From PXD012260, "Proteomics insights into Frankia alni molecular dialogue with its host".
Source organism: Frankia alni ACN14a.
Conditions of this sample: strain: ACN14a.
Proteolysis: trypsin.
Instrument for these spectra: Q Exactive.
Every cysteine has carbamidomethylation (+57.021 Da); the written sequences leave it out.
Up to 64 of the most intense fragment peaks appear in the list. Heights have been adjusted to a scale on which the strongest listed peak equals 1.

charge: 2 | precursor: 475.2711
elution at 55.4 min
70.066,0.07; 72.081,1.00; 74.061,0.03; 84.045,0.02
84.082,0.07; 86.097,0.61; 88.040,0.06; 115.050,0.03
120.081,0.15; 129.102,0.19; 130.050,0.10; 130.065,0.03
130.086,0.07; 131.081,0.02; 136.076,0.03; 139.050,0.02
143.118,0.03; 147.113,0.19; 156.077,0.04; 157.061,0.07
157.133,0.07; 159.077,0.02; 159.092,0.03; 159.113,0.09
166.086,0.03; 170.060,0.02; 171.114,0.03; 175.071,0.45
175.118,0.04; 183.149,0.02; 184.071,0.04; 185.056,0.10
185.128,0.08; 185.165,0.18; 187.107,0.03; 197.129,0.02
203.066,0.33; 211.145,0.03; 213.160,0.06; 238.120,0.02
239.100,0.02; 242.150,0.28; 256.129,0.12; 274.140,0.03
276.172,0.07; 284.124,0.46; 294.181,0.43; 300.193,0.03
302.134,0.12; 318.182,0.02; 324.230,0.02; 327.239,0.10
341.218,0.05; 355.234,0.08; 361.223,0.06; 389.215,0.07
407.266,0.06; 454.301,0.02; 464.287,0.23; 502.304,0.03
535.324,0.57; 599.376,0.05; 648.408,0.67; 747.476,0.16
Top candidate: DSVIAGLFK (0.99)
Mods: none; Chemical formula: C44H72N10O13; Monoisotopic mass: 948.5280 Da; Error: -0.4 ppm; Backbone bonds with an ion: 7 of 8; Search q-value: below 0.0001; Protein's organism: Frankia alni
Fragment ions:
72.081	immonium V
84.082	immonium K-NH3
86.097	immonium L/I
88.040	a1
120.081	immonium F
129.102	y1-H2O
130.086	y1-NH3
143.118	internal-GL-CO
147.113	y1
157.133	internal-IA-CO
159.113	internal-SV-CO
171.114	internal-GL
175.071	a2
185.056	b2-H2O
185.128	internal-IA
185.165	internal-VI-CO
187.107	internal-SV
203.066	b2
213.160	internal-VI
242.150	internal-IAG
274.140	a3
276.172	y2-H2O
284.124	b3-H2O
294.181	y2
300.193	internal-SVI
302.134	b3
318.182	internal-GLF
341.218	internal-VIAG
355.234	internal-IAGL
389.215	internal-AGLF
407.266	y3
464.287	y4
535.324	y5
648.408	y6
747.476	y7